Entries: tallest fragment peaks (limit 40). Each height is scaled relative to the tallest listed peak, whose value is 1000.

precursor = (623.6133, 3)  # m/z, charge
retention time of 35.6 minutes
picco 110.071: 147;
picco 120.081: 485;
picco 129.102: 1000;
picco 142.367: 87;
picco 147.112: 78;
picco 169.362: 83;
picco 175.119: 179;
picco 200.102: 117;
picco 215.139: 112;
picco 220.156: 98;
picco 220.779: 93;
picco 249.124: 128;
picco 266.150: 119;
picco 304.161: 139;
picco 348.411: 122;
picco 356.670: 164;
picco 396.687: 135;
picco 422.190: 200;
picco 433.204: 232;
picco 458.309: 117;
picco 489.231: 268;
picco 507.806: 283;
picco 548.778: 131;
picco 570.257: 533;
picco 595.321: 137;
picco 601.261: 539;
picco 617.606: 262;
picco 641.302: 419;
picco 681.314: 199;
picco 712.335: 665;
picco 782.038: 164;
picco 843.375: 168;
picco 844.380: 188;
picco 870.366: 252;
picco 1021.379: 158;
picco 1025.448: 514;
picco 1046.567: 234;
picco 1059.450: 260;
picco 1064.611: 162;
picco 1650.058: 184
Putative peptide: KFEEFQTDMAAHEER with an M+1 precursor - 0.90
Mods: none; Chemical formula: C80H118N22O28S; From protein: Spectrin alpha chain, non-erythrocytic 1 (SPTAN1, Q13813); Residues: 190-204; Stretches of unproven order: F2-F5, T7-D8
Annotated peaks: {"imm H": 110.071, "imm F": 120.081, "y1": 175.119, "y2": 304.161, "y6^2+": 356.670, "b6-NH3^2+": 396.687, "y7^2+": 422.190, "y3": 433.204, "y4": 570.257, "precursor-NH3^3+": 617.606, "y5": 641.302, "b5": 681.314, "y6": 712.335, "y7": 843.375, "y7 iso1": 844.380, "y14^2+": 870.366, "b8": 1025.448, "y9": 1059.450}

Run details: Origin (species): Homo sapiens. Protease used: trypsin. Ions fragmented via HCD.